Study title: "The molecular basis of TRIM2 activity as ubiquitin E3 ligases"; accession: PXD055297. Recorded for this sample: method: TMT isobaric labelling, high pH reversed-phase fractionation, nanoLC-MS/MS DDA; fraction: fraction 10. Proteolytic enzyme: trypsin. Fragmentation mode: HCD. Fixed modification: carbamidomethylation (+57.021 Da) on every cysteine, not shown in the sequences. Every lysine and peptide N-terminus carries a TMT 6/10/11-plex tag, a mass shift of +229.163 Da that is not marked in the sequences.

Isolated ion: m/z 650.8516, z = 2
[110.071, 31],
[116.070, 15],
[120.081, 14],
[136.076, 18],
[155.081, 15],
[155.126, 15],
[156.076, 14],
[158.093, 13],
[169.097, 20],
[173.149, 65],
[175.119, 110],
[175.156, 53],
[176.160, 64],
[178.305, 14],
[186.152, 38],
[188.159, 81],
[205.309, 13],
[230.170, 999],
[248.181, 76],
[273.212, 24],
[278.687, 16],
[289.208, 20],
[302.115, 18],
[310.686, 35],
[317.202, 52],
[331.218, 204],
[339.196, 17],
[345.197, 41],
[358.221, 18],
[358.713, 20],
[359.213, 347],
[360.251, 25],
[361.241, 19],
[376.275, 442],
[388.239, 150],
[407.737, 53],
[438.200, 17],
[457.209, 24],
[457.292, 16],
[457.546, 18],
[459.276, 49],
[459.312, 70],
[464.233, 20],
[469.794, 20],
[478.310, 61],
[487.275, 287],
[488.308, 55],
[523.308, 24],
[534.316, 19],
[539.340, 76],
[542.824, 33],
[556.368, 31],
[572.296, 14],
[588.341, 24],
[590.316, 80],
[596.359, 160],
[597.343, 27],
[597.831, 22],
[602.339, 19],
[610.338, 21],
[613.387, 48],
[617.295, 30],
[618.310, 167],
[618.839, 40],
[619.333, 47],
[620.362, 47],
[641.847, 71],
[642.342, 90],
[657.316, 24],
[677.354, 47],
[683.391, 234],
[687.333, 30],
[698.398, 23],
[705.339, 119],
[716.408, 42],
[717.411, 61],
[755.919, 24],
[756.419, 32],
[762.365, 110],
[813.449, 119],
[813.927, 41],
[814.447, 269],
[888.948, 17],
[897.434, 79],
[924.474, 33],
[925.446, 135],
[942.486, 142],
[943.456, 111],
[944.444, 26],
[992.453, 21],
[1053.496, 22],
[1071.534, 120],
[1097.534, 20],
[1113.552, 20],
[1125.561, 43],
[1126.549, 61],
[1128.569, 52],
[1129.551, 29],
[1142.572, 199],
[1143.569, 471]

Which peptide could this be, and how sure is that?
EQMSGYK (0.99)

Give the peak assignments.
136.076 imm Y
230.170 tag ion
331.218 a1
359.213 b1
376.275 y1
459.276 a2
487.275 b2
539.340 y2
590.316 a3
596.359 y3
618.310 b3
641.847 parent-H2O 2+
642.342 parent-NH3 2+
683.391 y4
687.333 b4-H2O
705.339 b4
762.365 b5
924.474 y6-H2O
942.486 y6